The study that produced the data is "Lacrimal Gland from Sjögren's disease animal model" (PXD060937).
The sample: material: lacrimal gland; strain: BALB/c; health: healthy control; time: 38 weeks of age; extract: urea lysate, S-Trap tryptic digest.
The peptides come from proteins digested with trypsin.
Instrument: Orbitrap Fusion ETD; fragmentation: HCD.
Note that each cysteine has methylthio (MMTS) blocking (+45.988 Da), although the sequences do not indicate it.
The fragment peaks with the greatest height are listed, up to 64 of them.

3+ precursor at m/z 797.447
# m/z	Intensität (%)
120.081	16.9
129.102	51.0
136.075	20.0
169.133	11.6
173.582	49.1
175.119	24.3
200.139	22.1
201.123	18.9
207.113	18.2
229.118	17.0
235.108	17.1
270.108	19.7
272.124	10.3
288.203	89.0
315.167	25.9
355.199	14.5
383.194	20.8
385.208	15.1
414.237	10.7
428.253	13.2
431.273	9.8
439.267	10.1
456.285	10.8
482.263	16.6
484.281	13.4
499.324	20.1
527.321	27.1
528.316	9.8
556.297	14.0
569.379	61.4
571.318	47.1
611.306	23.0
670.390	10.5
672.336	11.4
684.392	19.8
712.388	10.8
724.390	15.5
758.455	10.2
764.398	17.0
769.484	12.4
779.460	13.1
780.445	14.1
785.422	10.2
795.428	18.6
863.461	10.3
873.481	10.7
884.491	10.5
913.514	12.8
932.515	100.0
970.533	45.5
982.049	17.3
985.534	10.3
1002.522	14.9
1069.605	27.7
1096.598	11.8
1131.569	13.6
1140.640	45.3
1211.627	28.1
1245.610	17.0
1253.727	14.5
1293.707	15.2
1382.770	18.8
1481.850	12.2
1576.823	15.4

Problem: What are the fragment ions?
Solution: y1 +R = 175.119, y2 +I = 288.203, y5 +PAD = 571.318, y6 +V = 670.390, y8 +DK = 913.514, y9 +G = 970.533, y10 +V = 1069.605, y11 +A = 1140.640, y12 +I = 1253.727, y13 +E = 1382.770, y18^2+ = 932.515, y19^2+ +V = 982.049, b2 +AK = 200.139, b3 +D = 315.167, b4 +I = 428.253, b5 +V = 527.321, a5 = 499.324, int(DI-CO) = 201.123, int(DI) = 229.118, int(PGD) = 270.108, int(VGD) = 272.124, int(PGDI) = 383.194, int(GDIV) = 385.208, int(KDIV) = 456.285, int(PGDIV) = 482.263, int(PGDIVE) = 611.306

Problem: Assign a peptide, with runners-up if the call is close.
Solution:
* AKDIVPGDIVEIAVGDKVPADIR (confidence 0.98)

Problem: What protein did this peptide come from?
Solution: Sarcoplasmic/endoplasmic reticulum calcium ATPase 2 (Atp2a2, O55143), residues 142 to 164.